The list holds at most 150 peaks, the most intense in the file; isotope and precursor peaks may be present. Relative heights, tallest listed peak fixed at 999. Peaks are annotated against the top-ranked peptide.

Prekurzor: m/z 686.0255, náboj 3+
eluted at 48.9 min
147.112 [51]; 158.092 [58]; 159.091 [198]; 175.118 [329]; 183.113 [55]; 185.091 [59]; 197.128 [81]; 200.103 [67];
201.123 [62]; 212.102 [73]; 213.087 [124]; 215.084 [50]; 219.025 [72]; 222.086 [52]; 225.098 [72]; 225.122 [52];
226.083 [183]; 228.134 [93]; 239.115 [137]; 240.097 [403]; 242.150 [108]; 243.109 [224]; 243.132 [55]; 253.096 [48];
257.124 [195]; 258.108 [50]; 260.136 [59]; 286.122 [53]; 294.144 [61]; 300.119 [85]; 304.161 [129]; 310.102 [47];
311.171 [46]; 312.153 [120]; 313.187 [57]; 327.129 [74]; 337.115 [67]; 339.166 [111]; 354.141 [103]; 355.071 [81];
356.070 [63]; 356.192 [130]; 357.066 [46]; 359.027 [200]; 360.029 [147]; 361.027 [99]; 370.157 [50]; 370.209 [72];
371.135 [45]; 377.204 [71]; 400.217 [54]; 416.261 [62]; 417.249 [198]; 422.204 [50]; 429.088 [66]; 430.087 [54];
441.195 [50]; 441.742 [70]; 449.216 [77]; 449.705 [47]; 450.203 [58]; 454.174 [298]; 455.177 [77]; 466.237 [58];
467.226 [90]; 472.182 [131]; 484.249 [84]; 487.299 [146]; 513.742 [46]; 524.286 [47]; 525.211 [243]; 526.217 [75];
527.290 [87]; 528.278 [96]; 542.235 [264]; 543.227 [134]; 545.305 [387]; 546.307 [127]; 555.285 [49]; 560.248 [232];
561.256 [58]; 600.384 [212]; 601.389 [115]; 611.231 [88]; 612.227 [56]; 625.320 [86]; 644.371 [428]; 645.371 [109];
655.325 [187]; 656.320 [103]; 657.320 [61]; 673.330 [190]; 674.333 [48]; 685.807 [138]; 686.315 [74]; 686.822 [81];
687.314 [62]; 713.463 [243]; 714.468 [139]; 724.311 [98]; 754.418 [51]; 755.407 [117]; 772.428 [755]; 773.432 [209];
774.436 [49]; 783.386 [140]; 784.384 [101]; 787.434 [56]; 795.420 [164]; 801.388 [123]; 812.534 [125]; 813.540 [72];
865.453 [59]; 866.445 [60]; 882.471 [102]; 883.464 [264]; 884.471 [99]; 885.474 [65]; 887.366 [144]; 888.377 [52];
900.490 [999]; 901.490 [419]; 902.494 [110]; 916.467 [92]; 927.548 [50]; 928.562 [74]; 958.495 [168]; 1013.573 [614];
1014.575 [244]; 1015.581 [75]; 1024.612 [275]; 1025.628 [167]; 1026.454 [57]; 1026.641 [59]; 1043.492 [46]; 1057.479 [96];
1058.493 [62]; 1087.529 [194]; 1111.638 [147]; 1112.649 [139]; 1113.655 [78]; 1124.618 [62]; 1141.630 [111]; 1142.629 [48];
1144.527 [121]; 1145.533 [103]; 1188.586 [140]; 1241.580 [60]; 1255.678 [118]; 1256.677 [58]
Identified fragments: [(175.118, "y1+"), (304.161, "y2+"), (417.249, "y3+"), (545.305, "y4+"), (644.371, "y5+"), (772.428, "y6+"), (900.490, "y7+"), (1013.573, "y8+"), (1141.630, "y9+"), (1255.678, "y10+"), (257.124, "b2+"), (560.248, "b5+"), (673.330, "b6+"), (801.388, "b7+"), (1043.492, "b9+"), (158.092, "y1-NH3+"), (400.217, "y3-NH3+"), (527.290, "y4-H2O+"), (528.278, "y4-NH3+"), (754.418, "y6-H2O+"), (755.407, "y6-NH3+"), (882.471, "y7-H2O+"), (883.464, "y7-NH3+"), (441.742, "y7-H2O++"), (239.115, "b2-H2O+"), (240.097, "b2-NH3+"), (370.157, "b3-H2O+"), (371.135, "b3-NH3+"), (472.182, "b4-NH3+"), (542.235, "b5-H2O+"), (543.227, "b5-NH3+"), (655.325, "b6-H2O+"), (783.386, "b7-H2O+"), (1026.454, "b9-NH3+"), (225.122, "internal LE-H2O"), (228.134, "internal QV"), (242.150, "internal LQ"), (243.109, "internal QN"), (243.132, "internal LE"), (313.187, "internal ALQ"), (356.192, "internal LQN"), (370.209, "internal QLQ"), (484.249, "internal LQNQ"), (546.307, "y4+ isotope"), (561.256, "b5+ isotope"), (645.371, "y5+ isotope"), (674.333, "b6+ isotope"), (773.432, "y6+ isotope"), (774.436, "y6+ 2nd isotope"), (784.384, "b7-H2O+ isotope"), (884.471, "y7-NH3+ isotope"), (885.474, "y7-NH3+ 2nd isotope"), (901.490, "y7+ isotope"), (902.494, "y7+ 2nd isotope"), (1014.575, "y8+ isotope"), (1015.581, "y8+ 2nd isotope"), (1142.629, "y9+ isotope"), (1256.677, "y10+ isotope")]
Proposed peptide: QQMTALQNQLQQVQLER
Confidence: very strong
Molecular formula: C85H146N28O29S
Precursor mass error: +0.8 ppm
Bond coverage: 13 of 16
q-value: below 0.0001
Species: Canis lupus
Neutral mass: 2055.055 Da
Stretches of unproven order: M3-A5

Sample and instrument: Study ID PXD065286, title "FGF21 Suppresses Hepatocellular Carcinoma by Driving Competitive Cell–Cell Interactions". This one is from Canis lupus familiaris. Sample details: strain: MDCK; material: cells; genotype: FLAG-tagged ASK1 stable expression with tetracycline-inducible Scrib shRNA; extract: biotin switch, anti-FLAG immunoprecipitation of ASK1, trypsin digest. Proteins were subjected to digestion with trypsin. Note that the instrument was Q Exactive.